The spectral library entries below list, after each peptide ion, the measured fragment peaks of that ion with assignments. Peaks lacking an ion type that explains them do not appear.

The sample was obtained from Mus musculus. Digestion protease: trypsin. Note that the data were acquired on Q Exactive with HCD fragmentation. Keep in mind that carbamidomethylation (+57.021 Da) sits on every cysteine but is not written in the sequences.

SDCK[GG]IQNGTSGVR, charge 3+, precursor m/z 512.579
133.043 32 immonium C(cam)
158.092 3 y1-NH3
175.071 37 a2
175.119 29 y1
203.066 42 b2
242.150 8 internal IQ
243.108 4 internal QN
303.121 9 b4(2+)
328.233 7 internal K[GG]I-CO
331.208 33 y3
335.103 4 a3
356.228 13 internal K[GG]I
359.663 4 b5(2+)
363.094 18 b3
400.704 20 y8-H2O(2+)
403.176 15 internal CK[GG]
418.241 84 y4
516.258 16 internal CK[GG]I
519.288 37 y5
558.296 9 y6-H2O
576.311 72 y6
587.225 3 b4-H2O
587.318 4 y10(2+)
605.234 28 b4
644.315 3 internal CK[GG]IQ
658.822 10 y11-NH3(2+)
667.332 4 y11(2+)
667.831 5 y11(2+)+i
672.343 16 y7-H2O
673.328 23 y7-NH3
690.352 100 y7
700.305 5 b5-H2O
718.312 17 b5
800.394 10 y8-H2O
801.382 30 y8-NH3
818.412 27 y8
846.382 4 b6
931.498 14 y9
Estimated probability: 0.99